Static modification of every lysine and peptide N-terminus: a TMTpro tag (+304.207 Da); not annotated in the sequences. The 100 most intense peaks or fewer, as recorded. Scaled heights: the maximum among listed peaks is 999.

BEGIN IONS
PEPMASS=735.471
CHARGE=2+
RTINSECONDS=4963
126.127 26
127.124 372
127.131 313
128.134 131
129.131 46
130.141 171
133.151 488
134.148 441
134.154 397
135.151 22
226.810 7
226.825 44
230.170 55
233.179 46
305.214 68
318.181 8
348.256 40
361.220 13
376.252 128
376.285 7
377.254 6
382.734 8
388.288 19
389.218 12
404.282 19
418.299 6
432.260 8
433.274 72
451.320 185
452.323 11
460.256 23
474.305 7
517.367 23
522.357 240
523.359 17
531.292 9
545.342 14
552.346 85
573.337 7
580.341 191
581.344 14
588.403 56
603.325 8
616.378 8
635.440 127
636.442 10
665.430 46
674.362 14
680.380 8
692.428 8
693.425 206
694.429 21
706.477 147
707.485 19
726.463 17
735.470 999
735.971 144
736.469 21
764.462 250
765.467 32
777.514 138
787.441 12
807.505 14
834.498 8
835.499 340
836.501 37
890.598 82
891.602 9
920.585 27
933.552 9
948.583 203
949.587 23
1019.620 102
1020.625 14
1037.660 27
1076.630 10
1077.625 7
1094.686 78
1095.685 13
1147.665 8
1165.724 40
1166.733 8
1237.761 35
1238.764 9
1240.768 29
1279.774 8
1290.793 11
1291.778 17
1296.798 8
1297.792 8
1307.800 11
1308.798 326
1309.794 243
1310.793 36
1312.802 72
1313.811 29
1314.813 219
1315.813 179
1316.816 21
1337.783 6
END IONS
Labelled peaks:
126.13	reporter ion
127.12	reporter ion
127.13	reporter ion
128.13	reporter ion
129.13	reporter ion
130.14	reporter ion
133.15	reporter ion
134.15	reporter ion
134.15	reporter ion
135.15	reporter ion
305.21	intact tag
318.18	internal GFL
348.26	a1
376.25	b1
377.25	b1 isotope
389.22	internal GFLA
433.27	b2
451.32	y1
452.32	y1 isotope
522.36	y2
523.36	y2 isotope
552.35	a3
580.34	b3
581.34	b3 isotope
635.44	y3
636.44	y3 isotope
665.43	a4
693.43	b4
694.43	b4 isotope
706.48	y4
707.49	y4 isotope
726.46	precursor-H2O 2+
735.47	precursor 2+
735.97	precursor 2+ isotope
736.47	a5
764.46	b5
765.47	b5 isotope
777.51	y5
807.51	a6
835.50	b6
836.50	b6 isotope
890.60	y6
891.60	y6 isotope
920.59	a7
948.58	b7
949.59	b7 isotope
1019.62	b8
1020.63	b8 isotope
1037.66	y7
1094.69	y8
1095.69	y8 isotope
Possible peptides:
- AGFLAAIAK	0.99
Modified residues: only the fixed ones; Chemical formula: C57[13C]14H118N12[15N]4O16; Calculated monoisotopic mass: 1468.9263 Da; Matched intensity: 79%

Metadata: Digestion enzyme: trypsin. The instrument in this experiment was Orbitrap Fusion Lumos.